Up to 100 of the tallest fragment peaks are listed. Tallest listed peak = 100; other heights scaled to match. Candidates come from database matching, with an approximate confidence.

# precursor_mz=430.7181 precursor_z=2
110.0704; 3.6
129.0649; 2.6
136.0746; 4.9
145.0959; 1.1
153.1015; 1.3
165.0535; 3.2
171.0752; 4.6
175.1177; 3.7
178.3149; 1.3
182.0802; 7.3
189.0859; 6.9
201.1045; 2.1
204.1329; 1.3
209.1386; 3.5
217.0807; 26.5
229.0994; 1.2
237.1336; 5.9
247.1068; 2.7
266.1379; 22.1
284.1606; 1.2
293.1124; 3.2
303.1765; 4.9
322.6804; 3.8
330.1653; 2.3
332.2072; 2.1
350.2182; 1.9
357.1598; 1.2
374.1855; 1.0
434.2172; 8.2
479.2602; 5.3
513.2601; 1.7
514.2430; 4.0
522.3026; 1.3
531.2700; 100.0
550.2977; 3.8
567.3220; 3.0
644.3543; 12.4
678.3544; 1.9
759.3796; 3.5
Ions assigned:
y1 +R 175.1177
y3 +GA 303.1765
y4 +M 434.2172
y5 +P 531.2700
y5++ 266.1379
y6 +I 644.3543
y6++ 322.6804
y7 +D 759.3796
b2 +TD 217.0807
b3 +I 330.1653
y5-NH3 514.2430
a2 189.0859
int. GA 129.0649
int. PM-CO 201.1045
int. PM 229.0994
int. PMGA 357.1598
Peptide: TDIPMGAR
Estimated confidence: 0.99
PTMs: none; Molecular formula: C35H61N11O12S; Monoisotopic mass: 859.4222 Da; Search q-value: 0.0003; Observed mass: 859.422 Da; Order taken from the database: G6-A7

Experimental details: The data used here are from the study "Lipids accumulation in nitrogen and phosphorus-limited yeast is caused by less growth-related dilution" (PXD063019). Organisms in this study: Yarrowia lipolytica and Rhodotorula toruloides. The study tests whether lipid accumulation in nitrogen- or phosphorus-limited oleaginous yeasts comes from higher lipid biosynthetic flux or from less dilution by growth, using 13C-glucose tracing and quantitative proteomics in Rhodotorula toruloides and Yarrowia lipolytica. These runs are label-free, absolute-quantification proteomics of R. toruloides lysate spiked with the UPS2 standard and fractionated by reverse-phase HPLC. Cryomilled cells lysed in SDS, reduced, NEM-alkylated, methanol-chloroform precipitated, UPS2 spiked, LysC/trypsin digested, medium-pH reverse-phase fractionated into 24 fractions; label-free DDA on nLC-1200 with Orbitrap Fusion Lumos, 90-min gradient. Experimental condition: strain: IFO0880; material: cells; method: label-free data-dependent acquisition, Orbitrap Fusion Lumos. Enzyme used for proteolysis: trypsin. Fragmentation was carried out by HCD.